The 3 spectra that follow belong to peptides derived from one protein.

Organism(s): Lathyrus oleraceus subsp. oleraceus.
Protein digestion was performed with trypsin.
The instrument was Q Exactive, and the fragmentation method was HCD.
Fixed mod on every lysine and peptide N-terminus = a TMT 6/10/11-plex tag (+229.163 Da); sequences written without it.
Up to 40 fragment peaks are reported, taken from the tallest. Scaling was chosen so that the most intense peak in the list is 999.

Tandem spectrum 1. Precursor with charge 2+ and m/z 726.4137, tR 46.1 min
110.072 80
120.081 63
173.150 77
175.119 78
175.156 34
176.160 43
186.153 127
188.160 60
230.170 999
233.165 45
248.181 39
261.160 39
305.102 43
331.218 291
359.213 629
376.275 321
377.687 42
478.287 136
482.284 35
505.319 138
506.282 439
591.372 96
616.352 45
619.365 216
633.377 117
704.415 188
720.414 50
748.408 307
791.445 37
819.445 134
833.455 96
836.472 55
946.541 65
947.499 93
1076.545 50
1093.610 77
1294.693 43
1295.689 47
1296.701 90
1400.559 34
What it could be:
  EFLEAQEK [secure, 99%]
Fragment matches: 120.08 = immonium F, 230.17 = tag ion, 233.17 = int. FL-CO, 261.16 = int. FL, 331.22 = a1+, 359.21 = b1+, 376.28 = y1+, 478.29 = a2+, 505.32 = y2+, 506.28 = b2+, 591.37 = a3+, 616.35 = y3-NH3+, 619.37 = b3+, 633.38 = y3+, 704.42 = y4+, 720.41 = a4+, 748.41 = b4+, 791.45 = a5+, 819.45 = b5+, 833.46 = y5+, 946.54 = y6+, 947.50 = b6+, 1076.55 = b7+, 1093.61 = y7+

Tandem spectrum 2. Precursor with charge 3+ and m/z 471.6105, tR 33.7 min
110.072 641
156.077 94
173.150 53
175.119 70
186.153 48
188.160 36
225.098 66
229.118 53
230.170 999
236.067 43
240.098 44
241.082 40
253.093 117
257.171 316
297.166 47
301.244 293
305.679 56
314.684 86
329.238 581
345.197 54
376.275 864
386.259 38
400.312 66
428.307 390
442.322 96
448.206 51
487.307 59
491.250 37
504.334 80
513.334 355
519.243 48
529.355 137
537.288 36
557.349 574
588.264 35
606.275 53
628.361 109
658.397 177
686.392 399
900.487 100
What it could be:
  VVEEVDHK [secure, 99%]
Fragment matches: 110.07 = immonium H, 225.10 = int. DH-CO, 229.12 = int. VE, 230.17 = tag ion, 253.09 = int. DH, 257.17 = y2++, 301.24 = a1+, 305.68 = y3-H2O++, 314.68 = y3++, 329.24 = b1+, 376.28 = y1+, 400.31 = a2+, 428.31 = b2+, 513.33 = y2+, 529.36 = a3+, 557.35 = b3+, 628.36 = y3+, 658.40 = a4+, 686.39 = b4+, 900.49 = b6+

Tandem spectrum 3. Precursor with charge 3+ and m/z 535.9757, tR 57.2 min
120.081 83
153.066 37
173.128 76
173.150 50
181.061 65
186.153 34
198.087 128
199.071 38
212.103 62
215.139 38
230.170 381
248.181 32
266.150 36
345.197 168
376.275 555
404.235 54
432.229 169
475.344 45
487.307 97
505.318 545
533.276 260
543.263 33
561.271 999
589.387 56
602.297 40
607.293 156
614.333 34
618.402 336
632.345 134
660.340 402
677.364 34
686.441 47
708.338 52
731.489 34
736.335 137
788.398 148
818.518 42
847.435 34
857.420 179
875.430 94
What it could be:
  DSEVQSLLEK [secure, 99%]
Fragment matches: 230.17 = tag ion, 345.20 = b1+, 376.28 = y1+, 404.24 = a2+, 432.23 = b2+, 487.31 = y2-H2O+, 505.32 = y2+, 533.28 = a3+, 543.26 = b3-H2O+, 561.27 = b3+, 618.40 = y3+, 632.35 = a4+, 660.34 = b4+, 731.49 = y4+, 788.40 = b5+, 818.52 = y5+, 847.44 = a6+, 857.42 = b6-H2O+, 875.43 = b6+

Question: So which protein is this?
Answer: Uncharacterized protein (KIW84_074098, A0A9D4VSV0, Pisum sativum).

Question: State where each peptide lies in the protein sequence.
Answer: VVEEVDHK (16-23), EFLEAQEK (82-89), DSEVQSLLEK (815-824).

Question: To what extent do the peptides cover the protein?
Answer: 26/1360 residues (2%).